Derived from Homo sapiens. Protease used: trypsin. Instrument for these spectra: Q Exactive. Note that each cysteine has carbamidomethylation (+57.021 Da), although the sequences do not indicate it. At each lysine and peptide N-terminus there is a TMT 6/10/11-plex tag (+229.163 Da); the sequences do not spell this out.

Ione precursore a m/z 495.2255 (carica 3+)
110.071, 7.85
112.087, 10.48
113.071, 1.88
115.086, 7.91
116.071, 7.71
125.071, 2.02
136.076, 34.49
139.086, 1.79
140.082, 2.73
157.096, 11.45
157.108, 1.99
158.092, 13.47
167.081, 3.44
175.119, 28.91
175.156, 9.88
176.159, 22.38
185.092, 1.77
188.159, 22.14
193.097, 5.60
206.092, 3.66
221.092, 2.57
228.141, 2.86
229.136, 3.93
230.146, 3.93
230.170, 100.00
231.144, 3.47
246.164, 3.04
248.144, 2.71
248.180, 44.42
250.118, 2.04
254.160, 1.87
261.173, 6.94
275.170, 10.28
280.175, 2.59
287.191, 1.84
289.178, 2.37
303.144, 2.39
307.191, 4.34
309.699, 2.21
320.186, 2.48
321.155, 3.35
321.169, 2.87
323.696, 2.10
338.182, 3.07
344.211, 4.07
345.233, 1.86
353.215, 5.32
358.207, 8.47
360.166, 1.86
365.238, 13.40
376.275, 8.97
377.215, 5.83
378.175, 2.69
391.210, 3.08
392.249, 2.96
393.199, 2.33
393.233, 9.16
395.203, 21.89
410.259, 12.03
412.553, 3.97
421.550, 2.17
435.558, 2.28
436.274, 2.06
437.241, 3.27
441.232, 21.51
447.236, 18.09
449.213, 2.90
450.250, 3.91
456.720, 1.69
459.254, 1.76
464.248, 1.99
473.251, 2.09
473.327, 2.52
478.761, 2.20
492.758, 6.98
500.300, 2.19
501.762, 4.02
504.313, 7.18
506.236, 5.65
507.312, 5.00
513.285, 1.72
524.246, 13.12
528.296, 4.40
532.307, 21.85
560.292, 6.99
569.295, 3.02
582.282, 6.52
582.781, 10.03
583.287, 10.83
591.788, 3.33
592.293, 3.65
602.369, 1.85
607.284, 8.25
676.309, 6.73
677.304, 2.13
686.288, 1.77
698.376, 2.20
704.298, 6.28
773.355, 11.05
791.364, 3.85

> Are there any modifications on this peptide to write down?
Yes; phosphorylation on S4 and oxidation on M5.

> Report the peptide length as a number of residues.
Length: 9 residues.

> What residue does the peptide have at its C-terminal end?
That is arginine (R).

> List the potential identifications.
- YRPS[+79.9663]M[+15.9949]EGYR (0.99)

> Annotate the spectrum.
230.170 = cleaved tag | 136.076 = imm. Y | 175.119 = y(1) | 395.203 = y(3) | 532.307 = b(2)-17 | 158.092 = y(1)-17 | 365.238 = a(1) | 524.246 = y(4) | 112.087 = imm. R-17 | 275.170 = b(2)^2 | 393.233 = b(1) | 358.207 = b(4)-98^2 | 607.284 = y(5)-64 | 506.236 = y(4)-18 | 321.155 = y(2)-17 | 338.182 = y(2) | 378.175 = y(3)-17 | 323.696 = b(3)^2 | 157.108 = y(1)-18

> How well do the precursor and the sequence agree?
The theoretical m/z is 495.2249, which gives an error of +1.2 ppm.

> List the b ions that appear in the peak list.
b1, b2 and b3.

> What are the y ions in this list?
y1, y2, y3 and y4.

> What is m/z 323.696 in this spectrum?
Peak at m/z 323.696, assigned b(3)^2: the first 3 residues (YRP), charge 2+.